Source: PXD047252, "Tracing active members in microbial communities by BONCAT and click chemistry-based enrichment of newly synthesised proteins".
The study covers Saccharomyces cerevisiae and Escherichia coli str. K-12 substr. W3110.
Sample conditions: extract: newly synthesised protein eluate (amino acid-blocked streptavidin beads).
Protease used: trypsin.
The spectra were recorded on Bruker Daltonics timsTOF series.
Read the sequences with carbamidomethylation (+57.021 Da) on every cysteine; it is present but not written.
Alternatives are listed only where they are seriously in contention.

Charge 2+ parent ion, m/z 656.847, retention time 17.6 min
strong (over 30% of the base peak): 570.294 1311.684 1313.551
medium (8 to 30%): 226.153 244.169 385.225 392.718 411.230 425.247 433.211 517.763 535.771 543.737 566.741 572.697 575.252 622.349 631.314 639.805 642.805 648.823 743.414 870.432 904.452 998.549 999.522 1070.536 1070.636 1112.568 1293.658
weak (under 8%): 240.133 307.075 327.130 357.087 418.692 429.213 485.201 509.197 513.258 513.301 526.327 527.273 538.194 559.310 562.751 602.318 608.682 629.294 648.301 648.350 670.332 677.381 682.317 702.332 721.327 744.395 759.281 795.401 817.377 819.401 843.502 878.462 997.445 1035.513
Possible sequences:
#1 TVNKNSVPNDPK - 0.55
Neutral mass: 1311.679 Da
Peaks accounted for: 570.294 [y5]; 870.432 [y8]; 1112.568 [y10]; 998.549 [y9]; 743.414 [b7]; 425.247 [b4-H2O]; 244.169 [y2]; 648.350 [precursor-NH3++]